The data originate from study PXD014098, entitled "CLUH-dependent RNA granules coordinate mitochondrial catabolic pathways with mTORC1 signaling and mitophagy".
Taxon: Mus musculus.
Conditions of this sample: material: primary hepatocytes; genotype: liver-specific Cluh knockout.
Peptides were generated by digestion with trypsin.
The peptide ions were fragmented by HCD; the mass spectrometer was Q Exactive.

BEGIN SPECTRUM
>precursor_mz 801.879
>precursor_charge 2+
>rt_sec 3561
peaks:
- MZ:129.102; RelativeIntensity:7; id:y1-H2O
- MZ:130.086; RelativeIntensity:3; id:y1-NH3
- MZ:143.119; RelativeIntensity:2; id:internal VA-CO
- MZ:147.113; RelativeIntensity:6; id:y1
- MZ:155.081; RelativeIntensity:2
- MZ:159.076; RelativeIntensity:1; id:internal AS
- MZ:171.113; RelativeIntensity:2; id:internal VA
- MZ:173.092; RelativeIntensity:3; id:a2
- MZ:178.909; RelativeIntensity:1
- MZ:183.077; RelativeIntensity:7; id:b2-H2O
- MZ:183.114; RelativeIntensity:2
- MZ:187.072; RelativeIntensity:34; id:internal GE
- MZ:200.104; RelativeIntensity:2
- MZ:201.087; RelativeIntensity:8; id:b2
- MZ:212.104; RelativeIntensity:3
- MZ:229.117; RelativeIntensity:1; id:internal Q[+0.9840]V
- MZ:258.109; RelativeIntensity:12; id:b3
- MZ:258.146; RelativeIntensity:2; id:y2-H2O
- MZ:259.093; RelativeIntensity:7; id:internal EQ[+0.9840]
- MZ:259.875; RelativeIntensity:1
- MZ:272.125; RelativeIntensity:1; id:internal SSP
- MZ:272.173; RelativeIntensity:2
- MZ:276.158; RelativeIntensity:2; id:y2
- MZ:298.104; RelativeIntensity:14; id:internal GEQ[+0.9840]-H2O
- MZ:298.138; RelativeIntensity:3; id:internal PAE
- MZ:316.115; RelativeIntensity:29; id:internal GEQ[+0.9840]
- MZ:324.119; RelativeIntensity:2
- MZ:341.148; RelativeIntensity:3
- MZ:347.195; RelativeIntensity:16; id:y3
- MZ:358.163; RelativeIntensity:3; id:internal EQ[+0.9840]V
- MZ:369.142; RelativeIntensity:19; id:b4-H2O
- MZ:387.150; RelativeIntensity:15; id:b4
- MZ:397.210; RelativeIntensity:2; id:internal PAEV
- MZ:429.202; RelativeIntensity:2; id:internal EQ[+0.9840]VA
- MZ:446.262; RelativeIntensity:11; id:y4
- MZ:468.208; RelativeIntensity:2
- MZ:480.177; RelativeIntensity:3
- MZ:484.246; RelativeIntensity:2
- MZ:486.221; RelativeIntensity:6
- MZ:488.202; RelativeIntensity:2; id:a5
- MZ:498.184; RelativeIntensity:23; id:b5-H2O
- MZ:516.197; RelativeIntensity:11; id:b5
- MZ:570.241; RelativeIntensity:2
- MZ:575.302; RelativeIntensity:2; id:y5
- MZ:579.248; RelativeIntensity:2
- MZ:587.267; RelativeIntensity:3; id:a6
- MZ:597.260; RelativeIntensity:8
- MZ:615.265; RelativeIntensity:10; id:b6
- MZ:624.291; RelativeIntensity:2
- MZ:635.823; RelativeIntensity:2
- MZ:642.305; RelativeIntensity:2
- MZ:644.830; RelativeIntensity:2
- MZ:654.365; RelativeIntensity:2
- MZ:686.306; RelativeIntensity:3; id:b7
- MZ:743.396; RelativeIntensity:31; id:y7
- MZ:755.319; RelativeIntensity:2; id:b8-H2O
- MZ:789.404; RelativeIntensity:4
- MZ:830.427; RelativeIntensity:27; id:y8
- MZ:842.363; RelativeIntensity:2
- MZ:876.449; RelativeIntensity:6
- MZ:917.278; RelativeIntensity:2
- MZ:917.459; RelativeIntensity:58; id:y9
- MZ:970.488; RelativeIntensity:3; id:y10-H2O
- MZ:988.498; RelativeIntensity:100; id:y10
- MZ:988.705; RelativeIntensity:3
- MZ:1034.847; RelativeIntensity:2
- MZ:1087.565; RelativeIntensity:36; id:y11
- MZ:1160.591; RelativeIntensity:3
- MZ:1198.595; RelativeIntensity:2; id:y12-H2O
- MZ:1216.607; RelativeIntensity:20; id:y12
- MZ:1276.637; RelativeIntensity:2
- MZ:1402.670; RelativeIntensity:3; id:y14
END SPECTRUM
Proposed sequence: EAGEQ[+0.9840]VASSPAEVAEK
How sure: confident, 99%
Modified residues: deamidation on Q5 | Chemical formula: C66H107N17O29 | Theoretical neutral mass: 1601.7421 Da | Source protein: 3-hydroxyisobutyrate dehydrogenase, mitochondrial (Hibadh, Q99L13) | Location: 79-94